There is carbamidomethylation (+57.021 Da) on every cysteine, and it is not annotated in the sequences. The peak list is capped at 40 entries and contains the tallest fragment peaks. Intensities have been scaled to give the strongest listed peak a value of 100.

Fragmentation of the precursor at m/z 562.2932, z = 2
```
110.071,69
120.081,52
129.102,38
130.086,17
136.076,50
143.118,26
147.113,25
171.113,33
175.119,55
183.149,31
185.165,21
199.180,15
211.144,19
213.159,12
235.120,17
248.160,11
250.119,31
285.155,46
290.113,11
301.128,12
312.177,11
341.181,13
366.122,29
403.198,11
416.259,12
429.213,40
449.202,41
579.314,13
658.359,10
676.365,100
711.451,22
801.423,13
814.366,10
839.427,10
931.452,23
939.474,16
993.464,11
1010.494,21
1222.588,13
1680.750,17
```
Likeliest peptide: IGNYPLW[+31.9898]TK
Match confidence: 0.90
Elemental formula: C53H78N12O15
Error: +0.8 ppm
Intensity explained: 53%
Backbone bonds with an ion: 8 of 8
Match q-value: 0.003
Measured neutral mass: 1122.572 Da
Residues the ladder does not order: none
Peak annotations:
```
110.071,69 unknown
120.081,52 unknown
129.102,38 y1-H2O
130.086,17 y1-NH3
136.076,50 imm(Y)
143.118,26 a2
147.113,25 y1
171.113,33 b2
175.119,55 unknown
183.149,31 int(PL-CO)
185.165,21 unknown
199.180,15 unknown
211.144,19 int(PL)
213.159,12 unknown
235.120,17 unknown
248.160,11 y2
250.119,31 unknown
285.155,46 b3
290.113,11 unknown
301.128,12 unknown
312.177,11 unknown
341.181,13 unknown
366.122,29 unknown
403.198,11 unknown
416.259,12 unknown
429.213,40 int(PLW[+31.9898])
449.202,41 y3-NH3
579.314,13 y4
658.359,10 b6
676.365,100 y5
711.451,22 unknown
801.423,13 unknown
814.366,10 unknown
839.427,10 y6
931.452,23 unknown
939.474,16 unknown
993.464,11 y8-NH3
1010.494,21 y8
1222.588,13 unknown
1680.750,17 unknown
```

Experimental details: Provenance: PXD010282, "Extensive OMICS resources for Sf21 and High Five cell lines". The study covers Spodoptera frugiperda and Trichoplusia ni. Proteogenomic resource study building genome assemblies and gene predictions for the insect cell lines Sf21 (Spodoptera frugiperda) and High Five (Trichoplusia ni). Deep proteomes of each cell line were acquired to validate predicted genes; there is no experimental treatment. The sample: strain: Sf21; material: cells; extract: tryptic peptides, high pH reversed-phase prefractionated; method: MaxQuant Andromeda peak list, HCD FTMS. Proteins were proteolysed with trypsin. Where isotope peaks gave a fragment's charge, it was converted to its singly charged m/z.